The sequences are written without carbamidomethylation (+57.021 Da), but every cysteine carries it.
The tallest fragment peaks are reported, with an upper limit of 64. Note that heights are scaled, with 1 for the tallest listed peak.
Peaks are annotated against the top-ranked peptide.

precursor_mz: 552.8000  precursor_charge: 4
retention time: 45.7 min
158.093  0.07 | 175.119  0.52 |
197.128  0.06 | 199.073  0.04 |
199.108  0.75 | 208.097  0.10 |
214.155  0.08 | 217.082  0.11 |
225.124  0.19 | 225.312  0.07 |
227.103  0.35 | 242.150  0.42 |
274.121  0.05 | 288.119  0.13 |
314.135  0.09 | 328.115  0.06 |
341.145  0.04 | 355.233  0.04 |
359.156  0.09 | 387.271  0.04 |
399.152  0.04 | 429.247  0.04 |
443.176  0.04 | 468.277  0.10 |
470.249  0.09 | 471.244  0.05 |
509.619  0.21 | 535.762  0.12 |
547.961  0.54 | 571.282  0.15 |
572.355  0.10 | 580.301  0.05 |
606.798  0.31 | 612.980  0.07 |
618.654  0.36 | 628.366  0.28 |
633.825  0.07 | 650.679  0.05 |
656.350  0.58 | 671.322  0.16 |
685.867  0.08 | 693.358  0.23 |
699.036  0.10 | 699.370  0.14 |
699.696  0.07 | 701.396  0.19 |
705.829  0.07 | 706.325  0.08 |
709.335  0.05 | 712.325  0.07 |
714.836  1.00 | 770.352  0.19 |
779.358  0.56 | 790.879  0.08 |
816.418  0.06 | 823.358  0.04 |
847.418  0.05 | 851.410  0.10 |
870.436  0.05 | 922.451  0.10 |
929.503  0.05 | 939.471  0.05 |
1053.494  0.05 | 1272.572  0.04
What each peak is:
- y1-NH3, 158.09
- y1, 175.12
- a2, 214.16
- b2-NH3, 225.12
- b2, 242.15
- internal PDD, 328.12
- b3, 355.23
- y3, 387.27
- y13^3+, 509.62
- y14^3+, 547.96
- y5, 572.36
- y16^3+, 618.65
- y11^2+, 628.37
- y17^3+, 656.35
- y12^2+, 685.87
- y18^3+, 699.04
- y18^3+ M+1, 699.37
- y6, 701.40
- y7, 816.42
- b15^2+, 847.42
- y15-NH3^2+, 870.44
- y8, 929.50
First choice: LQLPDDRDGLRLDEGQIVR (0.99)
PTMs: none
Monoisotopic mass: 2207.1658 Da
Error: +2.3 ppm
Matched intensity: 41%
Bonds covered: 14 of 18
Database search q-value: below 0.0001

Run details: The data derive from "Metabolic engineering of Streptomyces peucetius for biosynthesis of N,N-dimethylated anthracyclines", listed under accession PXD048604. Sampled organism(s): Streptomyces peucetius subsp. caesius. Protein digestion was performed with trypsin. Spectra were recorded on Q Exactive HF using HCD fragmentation.